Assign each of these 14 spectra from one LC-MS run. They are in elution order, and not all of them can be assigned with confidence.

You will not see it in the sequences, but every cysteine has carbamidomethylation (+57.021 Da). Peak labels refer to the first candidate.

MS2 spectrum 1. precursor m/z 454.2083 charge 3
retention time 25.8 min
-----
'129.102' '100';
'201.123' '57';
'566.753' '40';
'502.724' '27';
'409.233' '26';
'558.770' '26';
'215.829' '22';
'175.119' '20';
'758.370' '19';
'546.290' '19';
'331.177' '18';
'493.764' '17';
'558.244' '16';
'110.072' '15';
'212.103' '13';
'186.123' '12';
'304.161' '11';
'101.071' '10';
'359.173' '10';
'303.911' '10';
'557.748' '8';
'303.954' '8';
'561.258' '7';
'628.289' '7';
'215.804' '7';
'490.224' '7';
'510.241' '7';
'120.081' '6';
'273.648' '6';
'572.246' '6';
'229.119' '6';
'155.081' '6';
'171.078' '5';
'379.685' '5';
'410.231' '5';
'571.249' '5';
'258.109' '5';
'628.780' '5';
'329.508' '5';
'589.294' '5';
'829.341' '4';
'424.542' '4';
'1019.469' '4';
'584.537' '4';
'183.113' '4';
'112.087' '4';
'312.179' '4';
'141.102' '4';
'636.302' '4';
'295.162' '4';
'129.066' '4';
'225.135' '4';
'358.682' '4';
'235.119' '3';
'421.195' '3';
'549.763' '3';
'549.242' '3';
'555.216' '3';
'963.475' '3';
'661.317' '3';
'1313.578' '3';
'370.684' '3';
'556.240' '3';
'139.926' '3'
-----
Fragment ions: 175.119 -> y1 +R, 304.161 -> y2 +E, 490.224 -> y4 +GE, 561.258 -> y5 +A, 502.724 -> y9^2, 566.753 -> y10^2 +Q, 229.119 -> b2 +DL, 557.748 -> y10-H2O^2, 558.244 -> y10-NH3^2, 201.123 -> a2, 258.109 -> AGE internal, 101.071 -> imm Q, 112.087 -> imm R-NH3
Best hit: DLQGRDDAGEER, probability 99%

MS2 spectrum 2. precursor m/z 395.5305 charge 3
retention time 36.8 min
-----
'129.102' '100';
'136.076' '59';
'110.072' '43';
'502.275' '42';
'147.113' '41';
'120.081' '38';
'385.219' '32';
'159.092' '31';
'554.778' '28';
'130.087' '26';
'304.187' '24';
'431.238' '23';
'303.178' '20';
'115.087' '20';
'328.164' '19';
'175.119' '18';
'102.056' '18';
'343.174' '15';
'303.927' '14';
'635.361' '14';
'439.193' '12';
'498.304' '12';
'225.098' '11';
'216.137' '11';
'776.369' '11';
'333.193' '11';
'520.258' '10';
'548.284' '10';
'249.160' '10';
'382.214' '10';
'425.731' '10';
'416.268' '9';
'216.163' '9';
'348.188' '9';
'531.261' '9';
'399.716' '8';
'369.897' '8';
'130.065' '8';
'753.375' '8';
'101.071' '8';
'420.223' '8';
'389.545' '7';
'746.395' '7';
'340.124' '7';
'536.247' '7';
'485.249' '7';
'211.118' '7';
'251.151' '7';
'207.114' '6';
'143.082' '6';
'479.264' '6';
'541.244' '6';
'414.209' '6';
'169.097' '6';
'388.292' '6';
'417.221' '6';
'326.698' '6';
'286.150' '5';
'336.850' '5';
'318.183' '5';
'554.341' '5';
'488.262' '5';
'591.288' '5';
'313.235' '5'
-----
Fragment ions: 175.119 -> y1 +R, 303.178 -> y2 +Q, 431.238 -> y3 +Q, 502.275 -> y4 +A, 746.395 -> y6 +PF, 439.193 -> b4, 536.247 -> b5 +P, 286.150 -> y2-NH3, 414.209 -> y3-NH3, 485.249 -> y4-NH3, 169.097 -> b2-H2O, 328.164 -> AQQ internal, 340.124 -> SHD internal, 101.071 -> imm Q, 110.072 -> imm H, 120.081 -> imm F
Best hit: VSHDPFAQQR, probability 99%

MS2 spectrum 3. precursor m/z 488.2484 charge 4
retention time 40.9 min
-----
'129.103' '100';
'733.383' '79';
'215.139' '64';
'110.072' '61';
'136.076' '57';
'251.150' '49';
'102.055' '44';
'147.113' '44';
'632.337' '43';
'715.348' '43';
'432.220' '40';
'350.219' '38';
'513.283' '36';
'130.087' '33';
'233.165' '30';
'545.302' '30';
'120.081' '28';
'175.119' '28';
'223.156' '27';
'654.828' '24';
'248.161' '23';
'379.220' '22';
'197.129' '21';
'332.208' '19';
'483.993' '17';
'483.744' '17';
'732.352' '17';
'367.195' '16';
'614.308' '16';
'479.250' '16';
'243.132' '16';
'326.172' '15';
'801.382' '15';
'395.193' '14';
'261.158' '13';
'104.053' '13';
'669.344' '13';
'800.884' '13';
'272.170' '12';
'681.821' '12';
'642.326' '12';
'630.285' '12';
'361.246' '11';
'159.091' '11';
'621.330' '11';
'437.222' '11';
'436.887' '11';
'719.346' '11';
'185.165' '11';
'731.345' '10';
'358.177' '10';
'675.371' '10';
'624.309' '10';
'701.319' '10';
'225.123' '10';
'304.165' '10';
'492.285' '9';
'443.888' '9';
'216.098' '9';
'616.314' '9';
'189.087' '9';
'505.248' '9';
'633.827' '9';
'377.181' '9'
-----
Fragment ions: 147.113 -> y1 +K, 248.161 -> y2 +T, 361.246 -> y3 +L, 492.285 -> y4 +M, 621.330 -> y5 +E, 654.828 -> y11^2, 436.887 -> y11^3, 719.346 -> y12^2 +E, 800.884 -> y13^2 +Y, 251.150 -> b2 +HL, 350.219 -> b3 +V, 513.283 -> b4 +Y, 642.326 -> b5 +E, 443.888 -> b11^3, 129.103 -> y1-H2O, 130.087 -> y1-NH3, 332.208 -> b3-H2O, 624.309 -> b5-H2O, 223.156 -> a2, 483.744 -> precursor-H2O^4, 483.993 -> precursor-NH3^4, 102.055 -> imm E, 104.053 -> imm M, 110.072 -> imm H, 136.076 -> imm Y, 437.222 -> y11^3+i, 801.382 -> y13^2+i
Best hit: HLVYESDKNKDEMLTK, probability 99%

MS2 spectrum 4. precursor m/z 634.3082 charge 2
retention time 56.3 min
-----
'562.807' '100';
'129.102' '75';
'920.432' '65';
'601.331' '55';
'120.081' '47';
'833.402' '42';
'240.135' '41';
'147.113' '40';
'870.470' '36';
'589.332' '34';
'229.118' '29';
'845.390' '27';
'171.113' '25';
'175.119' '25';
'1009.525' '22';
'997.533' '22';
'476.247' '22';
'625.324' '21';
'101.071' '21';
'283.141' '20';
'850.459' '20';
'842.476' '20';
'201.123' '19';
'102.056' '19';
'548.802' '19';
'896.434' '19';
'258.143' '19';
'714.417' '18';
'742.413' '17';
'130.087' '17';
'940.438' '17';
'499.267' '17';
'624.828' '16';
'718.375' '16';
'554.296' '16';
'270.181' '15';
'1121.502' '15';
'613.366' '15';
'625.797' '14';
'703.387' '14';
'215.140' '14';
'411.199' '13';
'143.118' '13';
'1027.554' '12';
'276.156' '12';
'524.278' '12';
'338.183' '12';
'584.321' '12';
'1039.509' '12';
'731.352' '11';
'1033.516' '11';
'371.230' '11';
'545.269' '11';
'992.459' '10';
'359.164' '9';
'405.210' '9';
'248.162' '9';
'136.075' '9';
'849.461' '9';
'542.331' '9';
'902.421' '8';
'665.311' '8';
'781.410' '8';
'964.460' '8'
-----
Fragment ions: 147.113 -> y1 +K, 276.156 -> y2 +E, 359.164 -> b3 +RSD, 545.269 -> b5 +VS, 731.352 -> b6 +W, 845.390 -> b7 +N, 992.459 -> b8 +F, 1121.502 -> b9 +E, 129.102 -> y1-H2O, 130.087 -> y1-NH3, 258.143 -> y2-H2O, 405.210 -> y3-H2O, 964.460 -> a8, 625.797 -> precursor-NH3^2, 102.056 -> imm E, 120.081 -> imm F
Best hit: RSDVSWNFEK, probability 99%
Probable second peptide in the scan: EKIDFADTVTK (2+), giving 248.162 -> y2, 371.230 -> b3, 781.410 -> y7, 896.434 -> y8, 920.432 -> b8, 1009.525 -> y9

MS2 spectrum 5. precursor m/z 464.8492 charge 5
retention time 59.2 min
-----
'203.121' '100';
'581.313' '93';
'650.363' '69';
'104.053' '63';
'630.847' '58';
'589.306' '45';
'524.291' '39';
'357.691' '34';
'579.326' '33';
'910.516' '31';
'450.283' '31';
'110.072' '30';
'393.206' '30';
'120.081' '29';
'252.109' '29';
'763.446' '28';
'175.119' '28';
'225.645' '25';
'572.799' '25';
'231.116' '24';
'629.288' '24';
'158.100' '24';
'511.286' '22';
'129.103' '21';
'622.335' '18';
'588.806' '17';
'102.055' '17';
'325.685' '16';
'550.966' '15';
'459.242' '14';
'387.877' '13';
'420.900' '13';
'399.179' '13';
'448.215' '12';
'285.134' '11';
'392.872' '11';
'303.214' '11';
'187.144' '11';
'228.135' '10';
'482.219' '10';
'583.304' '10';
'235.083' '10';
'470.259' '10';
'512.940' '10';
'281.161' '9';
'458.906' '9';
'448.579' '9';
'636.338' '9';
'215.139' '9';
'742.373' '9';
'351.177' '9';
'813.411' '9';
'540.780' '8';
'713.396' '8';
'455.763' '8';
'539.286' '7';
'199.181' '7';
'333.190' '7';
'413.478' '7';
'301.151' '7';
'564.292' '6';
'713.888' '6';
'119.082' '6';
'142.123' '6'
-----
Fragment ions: 175.119 -> y1 +R, 511.286 -> y9^2, 713.396 -> y12^2 +EFK, 550.966 -> y14^3 +PQ, 228.135 -> b2 +IN, 470.259 -> b4 +LE, 636.338 -> y5-NH3, 102.055 -> imm E, 110.072 -> imm H, 120.081 -> imm F
Best hit: INLEAEPQEFKPIGTAHNRR, probability 90%

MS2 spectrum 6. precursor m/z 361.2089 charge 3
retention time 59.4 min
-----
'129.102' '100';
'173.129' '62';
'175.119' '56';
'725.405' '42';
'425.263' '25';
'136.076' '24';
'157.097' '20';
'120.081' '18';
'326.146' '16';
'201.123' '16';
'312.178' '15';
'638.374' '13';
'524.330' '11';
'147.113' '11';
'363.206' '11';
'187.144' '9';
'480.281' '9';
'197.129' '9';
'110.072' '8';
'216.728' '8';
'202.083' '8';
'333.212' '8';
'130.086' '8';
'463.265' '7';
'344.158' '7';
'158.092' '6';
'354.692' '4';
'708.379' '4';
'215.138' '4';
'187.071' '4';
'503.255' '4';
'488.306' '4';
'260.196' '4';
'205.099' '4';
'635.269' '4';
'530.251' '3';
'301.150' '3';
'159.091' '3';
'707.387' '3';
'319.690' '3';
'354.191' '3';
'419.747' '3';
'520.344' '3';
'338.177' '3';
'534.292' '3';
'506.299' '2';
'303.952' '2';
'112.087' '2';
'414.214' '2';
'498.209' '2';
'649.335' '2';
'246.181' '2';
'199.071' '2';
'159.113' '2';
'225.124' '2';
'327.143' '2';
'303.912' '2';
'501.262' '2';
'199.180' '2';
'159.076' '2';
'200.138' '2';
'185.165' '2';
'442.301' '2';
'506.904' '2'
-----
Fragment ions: 175.119 -> y1 +R, 312.178 -> y2 +H, 425.263 -> y3 +I, 524.330 -> y4 +V, 638.374 -> y5 +N, 319.690 -> y5^2, 725.405 -> y6 +S, 363.206 -> y6^2, 419.747 -> y7^2 +L, 463.265 -> y8^2 +S, 157.097 -> b2 +GV, 158.092 -> y1-NH3, 708.379 -> y6-NH3, 354.692 -> y6-NH3^2, 129.102 -> a2, 173.129 -> SL-CO internal, 201.123 -> SL internal, 202.083 -> SN internal, 301.150 -> SNV internal, 110.072 -> imm H, 112.087 -> imm R-NH3
Best hit: GVSLSNVIHR, probability 99%

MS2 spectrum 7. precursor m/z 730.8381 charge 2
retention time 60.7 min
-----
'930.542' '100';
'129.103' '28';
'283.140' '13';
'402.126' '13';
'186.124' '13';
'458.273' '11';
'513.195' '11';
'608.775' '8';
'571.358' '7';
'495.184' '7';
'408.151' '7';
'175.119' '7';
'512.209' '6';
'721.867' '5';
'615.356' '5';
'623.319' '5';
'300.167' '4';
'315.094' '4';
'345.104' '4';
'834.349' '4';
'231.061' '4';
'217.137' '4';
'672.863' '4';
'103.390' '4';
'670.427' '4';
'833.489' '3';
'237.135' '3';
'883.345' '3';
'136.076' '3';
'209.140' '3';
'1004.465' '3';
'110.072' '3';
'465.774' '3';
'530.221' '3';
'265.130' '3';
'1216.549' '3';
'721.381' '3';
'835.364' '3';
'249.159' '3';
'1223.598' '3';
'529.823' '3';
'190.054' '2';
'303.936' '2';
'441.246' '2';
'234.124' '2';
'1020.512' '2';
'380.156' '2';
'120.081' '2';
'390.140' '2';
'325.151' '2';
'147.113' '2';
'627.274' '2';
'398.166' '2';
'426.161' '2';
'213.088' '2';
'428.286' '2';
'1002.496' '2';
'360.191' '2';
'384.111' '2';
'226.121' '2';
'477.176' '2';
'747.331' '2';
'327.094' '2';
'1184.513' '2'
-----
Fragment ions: 175.119 -> y1 +R, 747.331 -> y6, 834.349 -> y7 +S, 1004.465 -> y9 +GL, 1216.549 -> y11 +PD, 608.775 -> y11^2, 530.221 -> y4-NH3, 217.137 -> a2
Best hit: MLPDGLSAEDEQR, probability 90%
Probable second peptide in the scan: DDNGKPYVLPSVR (2+), giving 231.061 -> b2, 345.104 -> b3, 402.126 -> b4, 458.273 -> y4, 571.358 -> y5, 627.274 -> b6, 670.427 -> y6, 833.489 -> y7, 930.542 -> y8, 1002.496 -> b9

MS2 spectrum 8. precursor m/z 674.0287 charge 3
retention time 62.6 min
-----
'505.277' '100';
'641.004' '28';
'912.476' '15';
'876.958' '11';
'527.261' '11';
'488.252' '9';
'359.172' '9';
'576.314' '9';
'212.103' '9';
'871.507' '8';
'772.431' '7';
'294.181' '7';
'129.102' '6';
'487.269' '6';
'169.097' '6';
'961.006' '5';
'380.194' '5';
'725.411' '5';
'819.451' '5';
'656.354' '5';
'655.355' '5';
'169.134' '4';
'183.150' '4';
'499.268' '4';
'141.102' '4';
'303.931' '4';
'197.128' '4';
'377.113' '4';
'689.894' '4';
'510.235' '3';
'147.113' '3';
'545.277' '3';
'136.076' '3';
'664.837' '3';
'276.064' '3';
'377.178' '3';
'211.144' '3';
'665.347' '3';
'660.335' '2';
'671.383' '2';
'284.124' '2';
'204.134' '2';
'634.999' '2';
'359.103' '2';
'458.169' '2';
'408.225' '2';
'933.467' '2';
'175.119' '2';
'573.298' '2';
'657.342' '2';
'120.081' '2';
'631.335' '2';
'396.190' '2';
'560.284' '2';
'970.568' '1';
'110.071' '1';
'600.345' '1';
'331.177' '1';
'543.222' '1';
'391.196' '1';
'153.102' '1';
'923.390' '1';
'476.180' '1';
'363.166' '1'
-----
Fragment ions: 147.113 -> y1 +K, 204.134 -> y2 +G, 573.298 -> y7, 660.335 -> y8 +S, 689.894 -> y15^2, 725.411 -> y16^2 +A, 819.451 -> y18^2 +GM, 876.958 -> y19^2 +D, 912.476 -> y20^2 +A, 961.006 -> y21^2 +P, 641.004 -> y21^3, 197.128 -> b2 +VP, 129.102 -> y1-H2O, 169.134 -> a2
Best hit: VPADGMAGPRPVVLSGPSGAGK, probability 90%

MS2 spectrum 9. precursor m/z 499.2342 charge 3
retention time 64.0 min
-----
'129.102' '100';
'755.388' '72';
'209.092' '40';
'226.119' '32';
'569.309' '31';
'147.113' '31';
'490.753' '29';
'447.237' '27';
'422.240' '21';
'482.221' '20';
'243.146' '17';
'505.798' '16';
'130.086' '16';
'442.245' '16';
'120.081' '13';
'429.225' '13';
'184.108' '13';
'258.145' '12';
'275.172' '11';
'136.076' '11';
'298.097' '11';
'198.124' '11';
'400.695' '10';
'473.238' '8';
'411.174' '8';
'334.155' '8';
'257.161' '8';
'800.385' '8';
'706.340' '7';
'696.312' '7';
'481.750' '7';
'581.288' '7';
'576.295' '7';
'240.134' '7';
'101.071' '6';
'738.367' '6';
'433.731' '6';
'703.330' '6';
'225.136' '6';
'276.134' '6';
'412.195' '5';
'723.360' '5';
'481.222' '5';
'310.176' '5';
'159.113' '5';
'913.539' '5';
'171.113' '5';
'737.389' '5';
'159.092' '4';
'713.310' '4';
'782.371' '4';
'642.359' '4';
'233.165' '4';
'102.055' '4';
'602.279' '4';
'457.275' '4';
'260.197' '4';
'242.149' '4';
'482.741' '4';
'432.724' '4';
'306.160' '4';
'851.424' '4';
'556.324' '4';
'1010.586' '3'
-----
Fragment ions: 147.113 -> y1 +K, 310.176 -> y2 +Y, 473.238 -> y3 +Y, 602.279 -> y4 +E, 703.330 -> y5 +T, 800.385 -> y6 +P, 400.695 -> y6^2, 298.097 -> b2 +CH, 482.221 -> b4 +LA, 581.288 -> b5 +V, 696.312 -> b6 +D, 129.102 -> y1-H2O, 130.086 -> y1-NH3, 782.371 -> y6-H2O, 102.055 -> imm E, 136.076 -> imm Y
Best hit: CHLAVDPTEYYK, probability 99%
Probable second peptide in the scan: NKWFFQK (2+), giving 243.146 -> b2, 275.172 -> y2, 422.240 -> y3, 429.225 -> b3, 569.309 -> y4, 576.295 -> b4, 723.360 -> b5, 755.388 -> y5, 851.424 -> b6

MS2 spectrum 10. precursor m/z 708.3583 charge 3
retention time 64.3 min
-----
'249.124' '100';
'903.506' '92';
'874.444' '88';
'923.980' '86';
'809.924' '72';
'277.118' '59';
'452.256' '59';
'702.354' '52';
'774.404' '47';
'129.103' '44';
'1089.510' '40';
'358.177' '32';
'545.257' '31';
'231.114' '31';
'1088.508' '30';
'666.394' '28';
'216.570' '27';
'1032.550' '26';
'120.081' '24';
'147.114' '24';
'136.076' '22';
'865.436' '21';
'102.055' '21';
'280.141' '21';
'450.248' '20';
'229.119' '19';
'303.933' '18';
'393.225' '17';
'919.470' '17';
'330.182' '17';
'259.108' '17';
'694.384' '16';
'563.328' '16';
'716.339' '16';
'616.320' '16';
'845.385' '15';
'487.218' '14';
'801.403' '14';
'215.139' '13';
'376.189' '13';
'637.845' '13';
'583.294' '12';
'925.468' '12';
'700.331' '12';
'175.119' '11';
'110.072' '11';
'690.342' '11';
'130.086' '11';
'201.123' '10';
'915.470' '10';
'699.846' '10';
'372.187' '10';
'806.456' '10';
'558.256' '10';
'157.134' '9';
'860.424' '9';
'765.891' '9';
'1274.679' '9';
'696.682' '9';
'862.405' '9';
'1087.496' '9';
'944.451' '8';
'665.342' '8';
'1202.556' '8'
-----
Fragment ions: 147.114 -> y1 +K, 806.456 -> y7, 903.506 -> y8 +P, 452.256 -> y8^2, 1032.550 -> y9 +E, 1274.679 -> y11 +NK, 637.845 -> y11^2, 694.384 -> y12^2 +L, 774.404 -> y13^2 +C, 809.924 -> y14^2 +A, 874.444 -> y15^2 +E, 583.294 -> y15^3, 923.980 -> y16^2 +V, 616.320 -> y16^3, 665.342 -> y17^3 +F, 277.118 -> b2 +EF, 376.189 -> b3 +V, 129.103 -> y1-H2O, 130.086 -> y1-NH3, 201.123 -> y2-NH3, 765.891 -> y13-NH3^2, 801.403 -> y14-NH3^2, 865.436 -> y15-H2O^2, 915.470 -> y16-NH3^2, 259.108 -> b2-H2O, 358.177 -> b3-H2O, 487.218 -> b4-H2O, 558.256 -> b5-H2O, 1202.556 -> b10-H2O, 944.451 -> b16-H2O^2, 102.055 -> a1, 249.124 -> a2, 702.354 -> precursor-H2O^3, 229.119 -> VE internal, 372.187 -> NKE internal, 120.081 -> imm F
Best hit: EFVEACLNKEPSFRPTAK, probability 99%

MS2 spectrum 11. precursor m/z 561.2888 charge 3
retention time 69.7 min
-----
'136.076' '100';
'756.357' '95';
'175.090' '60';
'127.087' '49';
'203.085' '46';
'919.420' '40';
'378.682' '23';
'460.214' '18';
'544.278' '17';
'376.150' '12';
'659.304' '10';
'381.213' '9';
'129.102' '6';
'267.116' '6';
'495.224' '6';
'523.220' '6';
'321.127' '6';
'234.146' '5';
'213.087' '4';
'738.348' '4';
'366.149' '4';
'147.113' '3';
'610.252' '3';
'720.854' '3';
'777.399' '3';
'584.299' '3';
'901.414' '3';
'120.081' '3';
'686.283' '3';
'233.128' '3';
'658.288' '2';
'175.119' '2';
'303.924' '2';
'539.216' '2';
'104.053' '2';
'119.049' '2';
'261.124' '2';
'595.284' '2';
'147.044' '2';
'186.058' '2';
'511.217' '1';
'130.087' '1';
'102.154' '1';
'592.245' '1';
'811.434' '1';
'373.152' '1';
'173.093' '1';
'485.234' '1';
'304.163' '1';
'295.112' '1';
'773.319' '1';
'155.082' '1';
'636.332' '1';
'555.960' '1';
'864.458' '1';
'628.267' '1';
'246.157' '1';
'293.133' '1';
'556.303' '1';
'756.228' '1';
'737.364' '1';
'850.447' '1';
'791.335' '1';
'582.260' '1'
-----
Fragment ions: 175.119 -> y1 +R, 595.284 -> y4 +YEQ, 485.234 -> b4, 584.299 -> b5 +V, 811.434 -> b7 +LN, 556.303 -> a5, 136.076 -> imm Y
Best hit: RAPCVLNIYYEQR, probability 55%
Probable second peptide in the scan: AMYPDYFSK (2+), giving 147.113 -> y1, 203.085 -> b2, 234.146 -> y2, 366.149 -> b3, 381.213 -> y3, 544.278 -> y4, 659.304 -> y5, 756.357 -> y6, 919.420 -> y7

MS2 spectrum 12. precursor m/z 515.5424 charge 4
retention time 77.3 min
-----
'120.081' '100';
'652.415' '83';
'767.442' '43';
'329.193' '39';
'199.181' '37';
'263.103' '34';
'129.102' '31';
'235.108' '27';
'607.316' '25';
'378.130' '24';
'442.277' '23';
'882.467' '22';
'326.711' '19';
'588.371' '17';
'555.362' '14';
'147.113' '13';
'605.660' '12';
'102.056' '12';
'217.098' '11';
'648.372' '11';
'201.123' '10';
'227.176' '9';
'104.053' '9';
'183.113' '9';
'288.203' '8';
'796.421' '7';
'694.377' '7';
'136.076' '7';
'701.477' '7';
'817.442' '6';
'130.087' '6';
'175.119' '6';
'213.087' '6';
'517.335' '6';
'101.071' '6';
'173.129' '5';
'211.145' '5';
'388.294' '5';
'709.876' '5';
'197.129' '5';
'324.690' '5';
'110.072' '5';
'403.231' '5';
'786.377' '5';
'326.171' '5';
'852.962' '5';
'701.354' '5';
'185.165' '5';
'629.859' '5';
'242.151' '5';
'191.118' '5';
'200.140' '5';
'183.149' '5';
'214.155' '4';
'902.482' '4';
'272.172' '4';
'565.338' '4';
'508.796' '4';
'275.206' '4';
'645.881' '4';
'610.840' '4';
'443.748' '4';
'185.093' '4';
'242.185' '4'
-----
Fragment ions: 147.113 -> y1 +K, 275.206 -> y2 +K, 388.294 -> y3 +L, 517.335 -> y4 +E, 588.371 -> y5 +A, 796.421 -> y13^2, 852.962 -> y14^2 +L, 227.176 -> b2 +LI, 129.102 -> y1-H2O, 130.087 -> y1-NH3, 565.338 -> b5-NH3, 199.181 -> a2, 101.071 -> imm Q, 102.056 -> imm E, 120.081 -> imm F
Best hit: LIQLNQEKDFEIAELKK, probability 99%

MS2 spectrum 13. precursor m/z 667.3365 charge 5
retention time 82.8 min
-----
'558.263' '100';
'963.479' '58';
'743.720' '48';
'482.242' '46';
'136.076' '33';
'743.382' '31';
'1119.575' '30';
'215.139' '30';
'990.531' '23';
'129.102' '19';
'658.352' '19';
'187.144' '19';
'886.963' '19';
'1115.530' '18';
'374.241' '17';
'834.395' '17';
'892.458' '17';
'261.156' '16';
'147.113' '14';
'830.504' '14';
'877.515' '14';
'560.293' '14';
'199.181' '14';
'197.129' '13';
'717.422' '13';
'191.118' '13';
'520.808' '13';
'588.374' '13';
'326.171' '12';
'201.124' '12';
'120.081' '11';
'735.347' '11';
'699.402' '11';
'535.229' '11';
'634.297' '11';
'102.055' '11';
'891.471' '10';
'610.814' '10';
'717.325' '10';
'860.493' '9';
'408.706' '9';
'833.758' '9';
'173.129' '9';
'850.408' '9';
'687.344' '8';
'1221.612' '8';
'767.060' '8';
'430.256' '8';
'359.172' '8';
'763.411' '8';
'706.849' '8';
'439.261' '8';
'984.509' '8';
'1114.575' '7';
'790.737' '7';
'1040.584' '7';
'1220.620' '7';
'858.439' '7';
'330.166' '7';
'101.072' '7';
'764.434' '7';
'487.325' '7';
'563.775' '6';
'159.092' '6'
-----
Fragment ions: 687.344 -> y7, 850.408 -> y8 +Y, 963.479 -> y9 +L, 482.242 -> y9^2, 706.849 -> y13^2, 891.471 -> y16^2 +LQK, 984.509 -> y17^2 +W, 1114.575 -> y19^2 +PY, 743.382 -> y19^3, 767.060 -> y20^3 +A, 833.758 -> y22^3 +EA, 535.229 -> b4, 634.297 -> b5 +V, 735.347 -> b6 +T, 790.737 -> b20^3, 359.172 -> b6-H2O^2, 408.706 -> b7-H2O^2, 101.072 -> imm Q, 102.055 -> imm E, 136.076 -> imm Y, 159.092 -> imm W, 743.720 -> y19^3+i
Best hit: HAYYVTVEAAPYWLQKPQSHLYGPGETAR, probability 90%
Probable second peptide in the scan: ISEIEDAAFLAR (2+), giving 201.124 -> b2, 330.166 -> b3, 763.411 -> y7, 892.458 -> y8, 1221.612 -> y11

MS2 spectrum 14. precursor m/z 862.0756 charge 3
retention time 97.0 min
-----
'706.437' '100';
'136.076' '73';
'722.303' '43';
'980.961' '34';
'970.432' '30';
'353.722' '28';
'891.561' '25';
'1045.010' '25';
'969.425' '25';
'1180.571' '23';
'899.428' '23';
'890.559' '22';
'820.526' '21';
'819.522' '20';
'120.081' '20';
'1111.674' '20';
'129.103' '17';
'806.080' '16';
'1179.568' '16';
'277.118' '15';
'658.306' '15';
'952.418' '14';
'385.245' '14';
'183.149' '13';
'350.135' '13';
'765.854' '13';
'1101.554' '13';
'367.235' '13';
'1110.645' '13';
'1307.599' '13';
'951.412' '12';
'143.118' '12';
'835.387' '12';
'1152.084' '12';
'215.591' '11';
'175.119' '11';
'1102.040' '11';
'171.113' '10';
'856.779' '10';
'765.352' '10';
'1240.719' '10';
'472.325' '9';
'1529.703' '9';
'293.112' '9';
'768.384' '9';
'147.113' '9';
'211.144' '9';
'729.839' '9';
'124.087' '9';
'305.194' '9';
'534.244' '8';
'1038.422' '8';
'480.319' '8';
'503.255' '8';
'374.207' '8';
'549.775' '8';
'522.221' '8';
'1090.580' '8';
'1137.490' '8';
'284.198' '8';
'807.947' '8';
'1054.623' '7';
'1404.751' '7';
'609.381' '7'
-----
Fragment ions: 147.113 -> y1 +K, 722.303 -> y6, 835.387 -> y7 +L, 549.775 -> b9^2, 129.103 -> y1-H2O, 277.118 -> y2-NH3, 658.306 -> y6-CH4SO, 1180.571 -> b10-NH3, 120.081 -> imm F
Best hit: ENEIKENIQVFEFELPSEDM[+15.9949]K, probability 60%

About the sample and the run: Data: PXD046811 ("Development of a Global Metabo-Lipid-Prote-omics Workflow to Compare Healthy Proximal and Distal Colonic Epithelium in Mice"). The specimen is from Mus musculus. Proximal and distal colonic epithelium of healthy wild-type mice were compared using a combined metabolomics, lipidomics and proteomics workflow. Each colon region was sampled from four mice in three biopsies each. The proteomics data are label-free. Recorded for this sample: genotype: wild type; health: healthy. The digesting enzyme was trypsin. MS instrument: Q Exactive HF-X | fragmentation: HCD.